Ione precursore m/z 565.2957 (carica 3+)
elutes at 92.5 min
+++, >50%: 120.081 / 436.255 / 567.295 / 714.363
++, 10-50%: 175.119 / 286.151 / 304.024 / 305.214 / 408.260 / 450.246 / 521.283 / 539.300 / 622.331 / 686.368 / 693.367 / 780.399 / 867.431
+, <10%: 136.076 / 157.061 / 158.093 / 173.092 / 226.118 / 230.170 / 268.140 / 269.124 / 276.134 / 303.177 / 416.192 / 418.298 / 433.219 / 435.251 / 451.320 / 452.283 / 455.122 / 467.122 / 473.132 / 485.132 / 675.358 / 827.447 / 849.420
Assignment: (tmtpro)-MMFLSSATAFQR
Confidence: 99%
Elemental formula: C69[13C]7H121N17[15N]2O20S2 | Calculated mass: 1692.8652 Da | Precursor error: +0.0 ppm | Intensity explained: 85% | Bonds covered: 11 of 11 | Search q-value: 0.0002 | Source protein: Microsomal glutathione S-transferase 1 (Mgst1, P08011) | Organism: Rattus norvegicus | Residues the ladder does not order: none
Fragment matches:
- 567.30: b2+
- 120.08: imm(F)
- 436.26: b1+
- 714.36: b3+
- 622.33: y5+
- 175.12: y1+
- 686.37: a3+
- 521.28: y4+
- 867.43: y8+
- 450.25: y3+
- 780.40: y7+
- 693.37: y6+
- 286.15: y2-NH3+
- 539.30: a2+
- 408.26: a1+
- 305.21: whole tag
- 303.18: y2+
- 849.42: y8-H2O+
- 276.13: int. FQ
- 827.45: b4+
- 433.22: y3-NH3+
- 158.09: y1-NH3+
- 173.09: int. AT
- 675.36: y6-H2O+

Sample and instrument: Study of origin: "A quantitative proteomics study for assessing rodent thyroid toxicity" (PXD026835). Sample species: Rattus norvegicus. Experimental condition: strain: Wistar (RjHan:WI), male; material: liver; fraction: 2. The digest was prepared with trypsin. Peptides were fragmented with HCD and the spectra were recorded on Q Exactive HF.